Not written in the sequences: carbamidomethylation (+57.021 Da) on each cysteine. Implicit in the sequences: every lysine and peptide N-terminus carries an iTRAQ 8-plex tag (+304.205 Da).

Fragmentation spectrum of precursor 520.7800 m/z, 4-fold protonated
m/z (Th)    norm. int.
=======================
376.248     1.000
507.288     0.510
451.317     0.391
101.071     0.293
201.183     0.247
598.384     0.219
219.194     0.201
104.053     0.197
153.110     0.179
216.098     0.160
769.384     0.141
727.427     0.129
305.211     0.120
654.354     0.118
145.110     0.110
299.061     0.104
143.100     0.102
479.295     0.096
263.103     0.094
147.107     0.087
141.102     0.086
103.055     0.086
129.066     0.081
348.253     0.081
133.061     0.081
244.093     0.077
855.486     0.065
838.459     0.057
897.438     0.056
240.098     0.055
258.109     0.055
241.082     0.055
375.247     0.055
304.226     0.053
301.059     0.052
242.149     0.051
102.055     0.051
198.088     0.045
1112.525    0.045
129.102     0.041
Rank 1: AMFDQSQIQEFK
Posterior probability: 99%
Molecular formula: C79[13C]14H146N22[15N]2O27S | Monoisotopic mass: 2079.0920 Da | Precursor mass error: -0.5 ppm | Intensity explained: 72% | Stretches of unproven order: S6-Q7
Peak identities: [(451.317, "y1+"), (598.384, "y2+"), (727.427, "y3+"), (855.486, "y4+"), (376.248, "b1+"), (507.288, "b2+"), (654.354, "b3+"), (769.384, "b4+"), (897.438, "b5+"), (1112.525, "b7+"), (838.459, "y4-NH3+"), (348.253, "a1+"), (479.295, "a2+"), (198.088, "QS-H2O internal"), (216.098, "QS internal"), (240.098, "QE-H2O internal"), (242.149, "QI internal"), (244.093, "DQ internal"), (258.109, "QE internal"), (263.103, "FD internal"), (101.071, "imm. Q"), (102.055, "imm. E"), (104.053, "imm. M"), (305.211, "cleaved tag")]

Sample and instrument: Proteins were cut into peptides with trypsin. Spectrometer: Q Exactive.